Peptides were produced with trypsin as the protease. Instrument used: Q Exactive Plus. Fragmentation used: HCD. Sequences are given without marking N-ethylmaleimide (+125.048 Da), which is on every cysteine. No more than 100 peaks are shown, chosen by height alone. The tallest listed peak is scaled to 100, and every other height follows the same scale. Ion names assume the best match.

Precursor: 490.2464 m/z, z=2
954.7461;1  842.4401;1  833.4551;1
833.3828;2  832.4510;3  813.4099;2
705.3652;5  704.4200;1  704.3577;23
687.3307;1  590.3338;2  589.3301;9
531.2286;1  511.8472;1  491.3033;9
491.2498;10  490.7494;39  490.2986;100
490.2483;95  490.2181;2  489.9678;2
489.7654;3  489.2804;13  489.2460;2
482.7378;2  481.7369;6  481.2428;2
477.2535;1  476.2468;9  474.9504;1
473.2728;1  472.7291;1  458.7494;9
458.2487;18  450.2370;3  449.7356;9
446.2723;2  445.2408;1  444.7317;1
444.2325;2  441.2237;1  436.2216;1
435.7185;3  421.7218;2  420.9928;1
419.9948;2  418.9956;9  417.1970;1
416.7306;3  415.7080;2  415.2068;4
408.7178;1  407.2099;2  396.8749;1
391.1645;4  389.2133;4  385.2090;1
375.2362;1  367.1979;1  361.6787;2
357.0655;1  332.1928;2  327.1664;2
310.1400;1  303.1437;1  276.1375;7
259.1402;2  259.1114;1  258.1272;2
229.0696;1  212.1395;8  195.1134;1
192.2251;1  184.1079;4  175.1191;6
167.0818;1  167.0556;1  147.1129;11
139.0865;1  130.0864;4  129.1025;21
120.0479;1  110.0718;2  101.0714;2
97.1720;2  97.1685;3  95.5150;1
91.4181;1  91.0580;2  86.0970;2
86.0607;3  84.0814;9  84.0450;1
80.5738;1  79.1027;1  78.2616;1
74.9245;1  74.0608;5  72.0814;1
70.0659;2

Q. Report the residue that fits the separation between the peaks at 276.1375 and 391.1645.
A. Gap of 115.0270 observed, consistent with residue mass 115.0269 for aspartate (D).

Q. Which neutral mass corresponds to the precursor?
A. That works out to 978.478 Da: (m/z − 1.00728) × 2.

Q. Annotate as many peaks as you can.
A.
p++	490.2483
p++ 13C	490.7494
y7	704.3577
y1-H2O	129.1025
p-CH4SO++	458.2487
y1	147.1129
p++ 13C2	491.2498
p-CH4SO++ 13C	458.7494
imm(K-NH3)	84.0814
y6	589.3301
y5	476.2468
b2-CH4SO	212.1395
b2	276.1375
p-NH3++	481.7369
y7 13C	705.3652
y1-NH3	130.0864
y4	389.2133
b3	391.1645
y8	832.4510
y8++	416.7306
b8	833.3828
imm(L/I)	86.0970
imm(Q)	101.0714
y6 13C	590.3338
p-H2O++	481.2428
y3	332.1928
b3-CH4SO	327.1664
b2-H2O	258.1272
y5 13C	477.2535
y8 13C	833.4551
imm(Q-NH3)	84.0450
a1	120.0479
b8++	417.1970
y4++	195.1134
b2-NH3	259.1114
y7-NH3	687.3307

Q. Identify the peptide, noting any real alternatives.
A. M[Oxidation]KDLSGGQK
Probability correct: 99%

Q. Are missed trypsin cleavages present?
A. 1 (after K2).